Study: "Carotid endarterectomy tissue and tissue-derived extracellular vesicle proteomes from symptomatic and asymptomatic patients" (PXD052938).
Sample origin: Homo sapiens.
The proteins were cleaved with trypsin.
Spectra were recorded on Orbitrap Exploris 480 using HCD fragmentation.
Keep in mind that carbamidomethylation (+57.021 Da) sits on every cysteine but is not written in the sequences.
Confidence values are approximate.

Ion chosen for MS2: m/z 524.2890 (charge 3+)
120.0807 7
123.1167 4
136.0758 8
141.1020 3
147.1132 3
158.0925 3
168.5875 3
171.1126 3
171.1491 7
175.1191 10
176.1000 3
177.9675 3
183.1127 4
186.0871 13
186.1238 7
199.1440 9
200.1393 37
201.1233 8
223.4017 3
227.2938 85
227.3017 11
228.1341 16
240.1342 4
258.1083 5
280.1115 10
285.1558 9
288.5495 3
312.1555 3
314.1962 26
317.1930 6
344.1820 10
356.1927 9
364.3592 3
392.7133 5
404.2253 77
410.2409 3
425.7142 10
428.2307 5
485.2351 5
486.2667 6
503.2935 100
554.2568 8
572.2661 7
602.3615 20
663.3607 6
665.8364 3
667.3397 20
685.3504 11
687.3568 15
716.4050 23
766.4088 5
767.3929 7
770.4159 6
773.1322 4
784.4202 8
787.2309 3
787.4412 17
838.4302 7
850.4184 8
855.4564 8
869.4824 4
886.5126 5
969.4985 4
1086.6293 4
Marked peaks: 175.1191 (y1 +R) | 317.1930 (y3 +AA) | 404.2253 (y4 +S) | 503.2935 (y5 +V) | 602.3615 (y6 +V) | 716.4050 (y7 +N) | 787.4412 (y8 +A) | 886.5126 (y9 +V) | 1086.6293 (y11 +SI) | 228.1341 (b2 +NI) | 356.1927 (b3 +Q) | 485.2351 (b4 +E) | 572.2661 (b5 +S) | 685.3504 (b6 +I) | 784.4202 (b7 +V) | 855.4564 (b8 +A) | 969.4985 (b9 +N) | 158.0925 (y1-NH3) | 486.2667 (y5-NH3) | 770.4159 (y8-NH3) | 869.4824 (y9-NH3) | 663.3607 (y13-H2O++) | 554.2568 (b5-H2O) | 667.3397 (b6-H2O) | 766.4088 (b7-H2O) | 767.3929 (b7-NH3) | 838.4302 (b8-NH3) | 200.1393 (a2) | 171.1126 (internal VA) | 171.1491 (internal VV-CO) | 183.1127 (internal SI-H2O) | 186.0871 (internal AN) | 199.1440 (internal VV) | 201.1233 (internal SI) | 258.1083 (internal QE) | 285.1558 (internal VAN)
Sequence: NIQESIVANVVSAAR
Reliability: confident, 99%
Runners-up: none
Modifications: none
Calculated monoisotopic mass: 1569.8475 Da
Error: -1.5 ppm
Explained intensity: 66%
Measured neutral mass: 1569.845 Da
Stretches of unproven order: N1-I2